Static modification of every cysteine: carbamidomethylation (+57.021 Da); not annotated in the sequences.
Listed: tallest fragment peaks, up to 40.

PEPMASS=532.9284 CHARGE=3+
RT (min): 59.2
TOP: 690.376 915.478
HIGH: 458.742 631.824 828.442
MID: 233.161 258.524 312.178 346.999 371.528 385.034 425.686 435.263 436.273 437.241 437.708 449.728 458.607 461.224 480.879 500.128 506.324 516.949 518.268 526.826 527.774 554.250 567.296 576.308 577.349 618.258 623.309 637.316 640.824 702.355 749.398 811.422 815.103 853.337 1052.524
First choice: GCVEVHSHNAAFIR
Estimated confidence: 99%
Modifications: only the fixed ones | Formula: C68H105N23O20S | Theoretical neutral mass: 1595.7627 Da | Matched intensity: 57% | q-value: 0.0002 | Measured neutral mass: 1595.763 Da | Order not shown by the fragments: G1-C2, H8-N9, F12-R14
Fragment ions:
435.263 y3
449.728 y8-NH3++
461.224 internal VHSH
518.268 y9-NH3++
567.296 y10-H2O++
576.308 y10++
577.349 y5
631.824 y11-H2O++
640.824 y11++
690.376 y12++
811.422 y7-NH3
828.442 y7
915.478 y8
1052.524 y9

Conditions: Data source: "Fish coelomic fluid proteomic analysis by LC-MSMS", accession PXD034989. The protease used was trypsin. Tandem mass spectra were obtained on timsTOF Pro.